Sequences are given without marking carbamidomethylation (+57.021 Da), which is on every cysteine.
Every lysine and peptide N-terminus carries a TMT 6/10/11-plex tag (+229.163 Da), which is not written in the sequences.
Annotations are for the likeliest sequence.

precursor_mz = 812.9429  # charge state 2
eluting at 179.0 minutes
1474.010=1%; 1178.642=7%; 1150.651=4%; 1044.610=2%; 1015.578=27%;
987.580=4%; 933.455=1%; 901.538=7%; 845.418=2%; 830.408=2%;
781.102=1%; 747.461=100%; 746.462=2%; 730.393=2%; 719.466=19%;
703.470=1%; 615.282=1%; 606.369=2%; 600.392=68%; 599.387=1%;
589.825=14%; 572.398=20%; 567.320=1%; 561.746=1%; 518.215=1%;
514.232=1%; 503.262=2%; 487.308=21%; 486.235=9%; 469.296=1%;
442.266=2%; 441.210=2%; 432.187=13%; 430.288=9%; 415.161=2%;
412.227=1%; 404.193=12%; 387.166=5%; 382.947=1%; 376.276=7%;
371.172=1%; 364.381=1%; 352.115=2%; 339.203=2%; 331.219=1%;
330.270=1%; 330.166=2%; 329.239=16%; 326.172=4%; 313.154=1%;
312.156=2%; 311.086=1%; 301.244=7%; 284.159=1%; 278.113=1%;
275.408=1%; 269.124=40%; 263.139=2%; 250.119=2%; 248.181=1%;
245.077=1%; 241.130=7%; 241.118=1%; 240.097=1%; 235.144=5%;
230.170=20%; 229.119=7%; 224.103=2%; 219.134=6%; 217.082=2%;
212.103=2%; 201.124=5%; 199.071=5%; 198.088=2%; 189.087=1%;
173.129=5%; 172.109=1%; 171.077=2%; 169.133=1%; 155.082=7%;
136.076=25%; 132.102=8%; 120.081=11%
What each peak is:
ion	m/z
y1+	132.102
y2+	219.134
b1+	329.239
b2+	430.288
b3+	487.308
b4+	600.392
b5+	747.461
b7+	901.538
b8+	1015.578
b9+	1178.642
y2-H2O+	201.124
y3-H2O+	330.166
b3-H2O+	469.296
a1+	301.244
a4+	572.398
a5+	719.466
a8+	987.580
a9+	1150.651
PG internal	155.082
ES-CO internal	189.087
ES-H2O internal	199.071
ES internal	217.082
VE internal	229.119
YV-CO internal	235.144
NY-CO internal	250.119
YV internal	263.139
PGN internal	269.124
NY internal	278.113
PGNY internal	432.187
imm F	120.081
imm Y	136.076
whole tag	230.170
Suggested sequence: VTGLFPGNYVESI
Certainty: confident
Mods: only the fixed ones
Elemental formula: C73[13C]4H118N15[15N]O22
Precursor error: +0.1 ppm
Explained intensity: 79%
Bond coverage: 10 of 12
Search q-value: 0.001
Neutral mass: 1623.871 Da
Specificity: one end was not made by the enzyme
Residues whose order the peaks leave open: P6-G7, V10-E11

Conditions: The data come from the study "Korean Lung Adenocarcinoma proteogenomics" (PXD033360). Taxon: Homo sapiens. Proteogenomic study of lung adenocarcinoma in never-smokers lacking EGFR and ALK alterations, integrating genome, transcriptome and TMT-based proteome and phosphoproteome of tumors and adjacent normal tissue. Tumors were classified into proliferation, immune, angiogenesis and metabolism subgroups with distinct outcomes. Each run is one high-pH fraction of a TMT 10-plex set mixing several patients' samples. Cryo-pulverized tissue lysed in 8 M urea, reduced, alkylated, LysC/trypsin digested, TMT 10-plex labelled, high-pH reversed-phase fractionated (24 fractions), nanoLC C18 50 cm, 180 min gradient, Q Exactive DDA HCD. The digest was prepared with trypsin. Mass spectrometer: Q Exactive. Fragmentation method: HCD.